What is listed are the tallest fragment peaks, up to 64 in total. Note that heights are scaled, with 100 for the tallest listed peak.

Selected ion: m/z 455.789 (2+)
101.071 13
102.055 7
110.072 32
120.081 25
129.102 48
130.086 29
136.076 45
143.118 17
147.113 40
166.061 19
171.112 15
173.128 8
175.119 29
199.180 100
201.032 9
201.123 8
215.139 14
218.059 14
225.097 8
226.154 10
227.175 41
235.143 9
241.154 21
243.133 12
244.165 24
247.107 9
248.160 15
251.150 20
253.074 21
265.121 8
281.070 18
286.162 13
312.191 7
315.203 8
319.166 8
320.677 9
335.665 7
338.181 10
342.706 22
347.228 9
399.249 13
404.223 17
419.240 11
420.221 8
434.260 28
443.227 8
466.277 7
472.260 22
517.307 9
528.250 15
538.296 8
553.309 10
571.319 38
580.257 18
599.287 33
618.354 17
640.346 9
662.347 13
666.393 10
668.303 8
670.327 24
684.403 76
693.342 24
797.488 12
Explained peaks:
110.07	imm(H)
129.10	y1-H2O
130.09	y1-NH3
147.11	y1
199.18	a2
227.18	b2
248.16	y2
286.16	y5^2
338.18	internal LHS
342.71	y6^2
347.23	y3
399.25	y7^2
434.26	y4
553.31	y5-H2O
571.32	y5
666.39	y6-H2O
684.40	y6
797.49	y7
Putative peptide: LILHSVTK [99%]
Bond coverage: 7 of 7
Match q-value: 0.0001
Protein's organism: Mus musculus

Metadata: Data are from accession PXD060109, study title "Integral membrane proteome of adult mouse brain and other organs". Sample from Mus musculus. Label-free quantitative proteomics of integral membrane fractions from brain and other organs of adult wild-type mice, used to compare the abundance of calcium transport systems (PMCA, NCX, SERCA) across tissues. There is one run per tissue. Recorded for this sample: genotype: wild type; material: spleen; extract: integral membrane fraction (carbonate-extracted); time: adult. The protein sample was treated with trypsin for digestion.